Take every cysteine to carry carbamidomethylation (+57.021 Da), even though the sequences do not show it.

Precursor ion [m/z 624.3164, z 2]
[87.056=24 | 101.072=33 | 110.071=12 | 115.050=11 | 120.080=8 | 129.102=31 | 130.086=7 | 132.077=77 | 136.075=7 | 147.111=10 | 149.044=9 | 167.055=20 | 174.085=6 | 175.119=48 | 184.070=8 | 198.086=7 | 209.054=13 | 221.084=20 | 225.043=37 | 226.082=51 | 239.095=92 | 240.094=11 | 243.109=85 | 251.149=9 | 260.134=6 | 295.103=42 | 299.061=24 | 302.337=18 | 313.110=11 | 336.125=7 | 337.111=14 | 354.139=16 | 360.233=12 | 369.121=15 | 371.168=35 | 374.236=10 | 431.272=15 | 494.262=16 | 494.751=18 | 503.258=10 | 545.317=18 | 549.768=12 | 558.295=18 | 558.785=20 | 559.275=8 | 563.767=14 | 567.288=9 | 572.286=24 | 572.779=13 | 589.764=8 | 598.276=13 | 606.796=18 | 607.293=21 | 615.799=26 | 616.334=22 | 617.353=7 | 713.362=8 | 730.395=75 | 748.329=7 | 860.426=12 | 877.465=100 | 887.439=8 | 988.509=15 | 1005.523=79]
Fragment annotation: {"y1 +R": 175.119, "y3 +GK": 360.233, "y4 +A": 431.272, "y5 +N": 545.317, "y7 +NA": 730.395, "y8 +F": 877.465, "y9 +Q": 1005.523, "y10(2+) +Q": 567.288, "b2 +NQ": 243.109, "b3 +Q": 371.168, "y7-NH3": 713.362, "y9-NH3(2+)": 494.751, "y10-NH3(2+)": 558.785, "b2-NH3": 226.082, "b3-NH3": 354.139, "a1": 87.056, "parent-NH3(2+)": 615.799, "imm. Q": 101.072, "imm. F": 120.080}
Proposed peptide: NQQFNANAGKR, probability 0.99
Precursor error: +1.3 ppm | Intensity explained: 47% | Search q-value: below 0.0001 | Neutral mass: 1246.618 Da | Residues the ladder does not order: N5-A6, G9-K10

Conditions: Derived from Giardia duodenalis assemblage B. Protease used: trypsin. MS2 spectra: HCD, acquired on Q Exactive HF.